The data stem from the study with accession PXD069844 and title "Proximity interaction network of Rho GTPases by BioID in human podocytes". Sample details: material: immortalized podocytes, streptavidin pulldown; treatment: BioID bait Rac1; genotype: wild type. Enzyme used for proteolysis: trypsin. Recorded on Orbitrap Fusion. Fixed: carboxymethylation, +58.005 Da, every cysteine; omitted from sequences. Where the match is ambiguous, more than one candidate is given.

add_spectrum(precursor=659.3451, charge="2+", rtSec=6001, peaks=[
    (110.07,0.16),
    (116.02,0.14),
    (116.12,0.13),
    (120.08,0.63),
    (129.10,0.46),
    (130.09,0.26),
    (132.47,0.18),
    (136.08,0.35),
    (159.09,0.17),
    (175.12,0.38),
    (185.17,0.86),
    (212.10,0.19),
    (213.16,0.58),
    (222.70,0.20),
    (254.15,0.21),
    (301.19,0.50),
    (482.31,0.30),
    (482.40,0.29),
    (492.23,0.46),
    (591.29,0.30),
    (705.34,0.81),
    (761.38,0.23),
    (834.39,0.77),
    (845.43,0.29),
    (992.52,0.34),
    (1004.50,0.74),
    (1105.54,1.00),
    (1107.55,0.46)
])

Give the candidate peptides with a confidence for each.
1. VLTGLENVVCGR	almost certain

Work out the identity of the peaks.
{"175.12": "y1", "185.17": "a2", "213.16": "b2", "492.23": "y4", "591.29": "y5", "705.34": "y6", "834.39": "y7", "1004.50": "y9", "1105.54": "y10"}